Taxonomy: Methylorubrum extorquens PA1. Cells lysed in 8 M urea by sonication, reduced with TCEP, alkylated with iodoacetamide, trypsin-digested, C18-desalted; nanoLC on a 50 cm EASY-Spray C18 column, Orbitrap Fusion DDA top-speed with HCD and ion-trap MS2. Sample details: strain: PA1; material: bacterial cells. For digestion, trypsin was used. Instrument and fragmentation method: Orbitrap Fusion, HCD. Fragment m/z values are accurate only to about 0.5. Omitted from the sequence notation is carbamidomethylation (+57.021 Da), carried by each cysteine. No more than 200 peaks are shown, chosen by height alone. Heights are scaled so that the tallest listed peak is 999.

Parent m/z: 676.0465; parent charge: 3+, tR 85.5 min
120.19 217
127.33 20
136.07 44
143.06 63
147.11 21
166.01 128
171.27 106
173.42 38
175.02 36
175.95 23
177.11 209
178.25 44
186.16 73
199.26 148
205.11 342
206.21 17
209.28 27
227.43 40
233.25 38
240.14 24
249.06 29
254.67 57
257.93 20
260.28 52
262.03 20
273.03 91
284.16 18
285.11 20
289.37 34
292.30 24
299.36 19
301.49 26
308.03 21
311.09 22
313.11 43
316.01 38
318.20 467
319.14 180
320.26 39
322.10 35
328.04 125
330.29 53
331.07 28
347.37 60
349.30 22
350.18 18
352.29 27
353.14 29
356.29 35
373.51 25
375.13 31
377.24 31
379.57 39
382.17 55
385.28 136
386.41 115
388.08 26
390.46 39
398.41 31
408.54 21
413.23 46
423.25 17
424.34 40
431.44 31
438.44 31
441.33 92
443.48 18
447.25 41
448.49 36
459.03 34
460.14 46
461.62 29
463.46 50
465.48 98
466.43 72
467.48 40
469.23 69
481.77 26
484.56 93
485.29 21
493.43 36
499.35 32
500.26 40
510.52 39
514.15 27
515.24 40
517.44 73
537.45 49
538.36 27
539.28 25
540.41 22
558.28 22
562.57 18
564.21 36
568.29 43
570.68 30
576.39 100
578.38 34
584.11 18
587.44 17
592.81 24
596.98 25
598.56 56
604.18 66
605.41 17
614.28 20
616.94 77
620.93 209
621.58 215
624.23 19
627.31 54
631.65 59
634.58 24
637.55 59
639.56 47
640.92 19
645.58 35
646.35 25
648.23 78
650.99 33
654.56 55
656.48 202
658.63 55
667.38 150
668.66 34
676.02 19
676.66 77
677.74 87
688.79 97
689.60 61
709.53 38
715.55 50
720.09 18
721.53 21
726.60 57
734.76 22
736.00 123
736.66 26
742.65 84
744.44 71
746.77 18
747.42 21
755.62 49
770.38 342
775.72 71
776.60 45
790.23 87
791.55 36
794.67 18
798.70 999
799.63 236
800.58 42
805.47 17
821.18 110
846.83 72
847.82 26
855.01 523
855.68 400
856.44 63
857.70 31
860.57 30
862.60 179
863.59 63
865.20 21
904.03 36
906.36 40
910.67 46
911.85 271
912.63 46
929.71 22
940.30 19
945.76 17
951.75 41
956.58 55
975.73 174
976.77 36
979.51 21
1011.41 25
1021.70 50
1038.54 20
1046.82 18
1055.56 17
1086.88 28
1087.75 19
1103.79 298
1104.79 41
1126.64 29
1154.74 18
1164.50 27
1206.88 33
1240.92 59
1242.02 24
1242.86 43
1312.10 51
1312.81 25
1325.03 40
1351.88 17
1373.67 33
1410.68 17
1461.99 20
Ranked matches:
1. GFILGGAVAHQLSSGFVPIR	99%
Modifications: none
Mass error: +0.8 ppm
Intensity explained: 37%
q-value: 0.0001
Protein's organism: Methylorubrum extorquens
Measured neutral mass: 2025.118 Da
Order taken from the database: G1-F2, G6-V8, S13-F16, P18-R20
Peak annotations: 385.28 y(3), 484.56 y(4), 862.60 y(8), 975.73 y(9), 1103.79 y(10), 620.93 y(11)^2, 656.48 y(12)^2, 770.38 y(15)^2, 798.70 y(16)^2, 855.01 y(17)^2, 911.85 y(18)^2, 205.11 b(2), 318.20 b(3), 431.44 b(4), 715.55 b(8), 177.11 a(2), 120.19 F immonium, 863.59 y(8) M+1, 976.77 y(9) M+1, 1104.79 y(10) M+1